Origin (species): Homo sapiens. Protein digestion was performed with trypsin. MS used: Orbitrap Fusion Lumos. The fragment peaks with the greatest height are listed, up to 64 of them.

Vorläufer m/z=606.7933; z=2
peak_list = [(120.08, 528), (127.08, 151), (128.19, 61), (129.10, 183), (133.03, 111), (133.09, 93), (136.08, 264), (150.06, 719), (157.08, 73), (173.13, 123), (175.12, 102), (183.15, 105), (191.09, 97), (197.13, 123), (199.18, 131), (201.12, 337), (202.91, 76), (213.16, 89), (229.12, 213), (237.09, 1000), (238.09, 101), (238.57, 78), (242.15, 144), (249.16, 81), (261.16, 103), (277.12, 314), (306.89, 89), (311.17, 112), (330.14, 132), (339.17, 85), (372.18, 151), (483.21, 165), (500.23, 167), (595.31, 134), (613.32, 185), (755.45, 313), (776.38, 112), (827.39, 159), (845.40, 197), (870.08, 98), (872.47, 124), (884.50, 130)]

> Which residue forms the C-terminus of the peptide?
M = methionine.

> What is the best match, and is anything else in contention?
#1 QIEELYSISM (almost certain)

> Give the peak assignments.
- y2, 237.09
- y1, 150.06
- imm Y, 136.08
- b7-H2O, 845.40
- b5, 613.32
- b4, 500.23
- b4-NH3, 483.21
- int. IEE, 372.18
- b2, 242.15
- b5-H2O, 595.31
- b6, 776.38

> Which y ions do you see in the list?
y1 and y2.